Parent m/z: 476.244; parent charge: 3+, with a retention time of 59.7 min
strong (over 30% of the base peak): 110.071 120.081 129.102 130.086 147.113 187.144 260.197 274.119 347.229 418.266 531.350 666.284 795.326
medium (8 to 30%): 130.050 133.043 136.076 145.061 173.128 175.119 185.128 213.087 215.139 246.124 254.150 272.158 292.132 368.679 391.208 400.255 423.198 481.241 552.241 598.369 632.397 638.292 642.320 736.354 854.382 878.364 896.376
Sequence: DGLHENETLASLK [0.99]
Matched intensity: 74%
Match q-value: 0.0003
From protein: Guanine nucleotide-binding protein subunit beta-5 (GNB5, A0A3S5ZPL0)
Position in protein: 103-115
Observed mass: 1425.710 Da
Order not shown by the fragments: D1-H4
Peaks accounted for: 110.071 imm. H, 129.102 y1-18, 130.086 y1-17, 145.061 a2, 147.113 y1, 185.128 internal LA, 187.144 internal TL-28, 215.139 internal TL, 254.150 internal LAS-18, 260.197 y2, 272.158 internal LAS, 347.229 y3, 400.255 y4-18, 418.266 y4, 423.198 b4, 531.350 y5, 552.241 b5, 632.397 y6, 638.292 a6, 666.284 b6, 795.326 b7, 878.364 b8-18, 896.376 b8

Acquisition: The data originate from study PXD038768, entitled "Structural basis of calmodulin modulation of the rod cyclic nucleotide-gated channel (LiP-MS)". Biological source: Bos taurus. The protein sample was treated with trypsin for digestion. Data were collected with HCD fragmentation on Orbitrap Exploris 480.